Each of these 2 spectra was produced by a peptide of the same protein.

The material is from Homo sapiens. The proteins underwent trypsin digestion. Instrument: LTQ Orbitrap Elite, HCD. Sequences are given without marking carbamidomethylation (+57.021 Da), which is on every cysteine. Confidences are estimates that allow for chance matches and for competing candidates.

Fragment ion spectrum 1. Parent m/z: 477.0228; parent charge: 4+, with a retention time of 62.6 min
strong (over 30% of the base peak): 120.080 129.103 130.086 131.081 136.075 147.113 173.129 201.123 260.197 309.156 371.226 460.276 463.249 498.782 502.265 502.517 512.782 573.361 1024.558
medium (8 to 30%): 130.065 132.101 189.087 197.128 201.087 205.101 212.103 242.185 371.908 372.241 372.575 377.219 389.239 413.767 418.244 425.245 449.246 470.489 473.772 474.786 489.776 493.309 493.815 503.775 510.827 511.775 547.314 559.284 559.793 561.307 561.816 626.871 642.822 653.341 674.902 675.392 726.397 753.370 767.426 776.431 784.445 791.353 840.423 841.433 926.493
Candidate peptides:
1. LSHNKLTMVPPNIAELK - confident, 99%
Matched peaks:
| m/z | ion |
|---|---|
| 129.10 | y1-H2O |
| 130.09 | y1-NH3 |
| 147.11 | y1 |
| 173.13 | a2 |
| 197.13 | internal VP |
| 201.09 | internal AE |
| 201.12 | b2 |
| 212.10 | internal PN |
| 242.19 | y2-H2O |
| 260.20 | y2 |
| 309.16 | internal PPN |
| 371.23 | y3-H2O |
| 389.24 | y3 |
| 460.28 | y4 |
| 463.25 | b8 2+ |
| 503.78 | b9-H2O 2+ |
| 512.78 | b9 2+ |
| 561.31 | b10 2+ |
| 573.36 | y5 |
| 675.39 | b6-H2O |
| 767.43 | y7-NH3 |
| 1024.56 | b9 |

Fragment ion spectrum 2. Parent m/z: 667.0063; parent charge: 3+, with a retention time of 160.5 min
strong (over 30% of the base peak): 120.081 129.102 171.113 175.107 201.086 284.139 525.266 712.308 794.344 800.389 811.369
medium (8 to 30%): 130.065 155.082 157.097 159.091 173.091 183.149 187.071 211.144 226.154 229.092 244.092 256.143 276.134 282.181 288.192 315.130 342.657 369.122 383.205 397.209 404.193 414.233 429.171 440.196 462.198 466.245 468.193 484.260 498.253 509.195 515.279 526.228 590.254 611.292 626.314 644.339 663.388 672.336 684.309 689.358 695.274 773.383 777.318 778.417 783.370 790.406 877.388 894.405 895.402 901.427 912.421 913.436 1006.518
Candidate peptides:
1. AENNPWVTPIADQFQLGV - fairly confident, 90%
Matched peaks:
| m/z | ion |
|---|---|
| 120.08 | immonium F |
| 157.10 | y2-H2O |
| 159.09 | immonium W |
| 171.11 | internal LG |
| 173.09 | a2 |
| 175.11 | y2 |
| 183.15 | internal PI-CO |
| 187.07 | internal AD |
| 201.09 | b2 |
| 211.14 | internal PI |
| 229.09 | internal NN |
| 244.09 | internal EN |
| 256.14 | internal PW-CO |
| 276.13 | internal QF |
| 282.18 | internal PIA |
| 284.14 | internal PW |
| 288.19 | y3 |
| 315.13 | b3 |
| 383.21 | internal PWV |
| 397.21 | internal PIAD |
| 404.19 | internal QFQ |
| 429.17 | b4 |
| 462.20 | internal ADQF |
| 509.20 | b5-NH3 |
| 525.27 | internal PIADQ |
| 526.23 | b5 |
| 672.34 | internal PIADQF |
| 684.31 | a6 |
| 695.27 | b6-NH3 |
| 712.31 | b6 |
| 794.34 | b7-NH3 |
| 811.37 | b7 |
| 894.41 | b8-H2O |
| 895.40 | b8-NH3 |
| 912.42 | b8 |

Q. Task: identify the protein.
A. Ras suppressor protein 1 (RSU1, Q15404).

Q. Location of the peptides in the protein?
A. LSHNKLTMVPPNIAELK (47-63), AENNPWVTPIADQFQLGV (213-230).

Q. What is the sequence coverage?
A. 35 out of 277 residues (13%).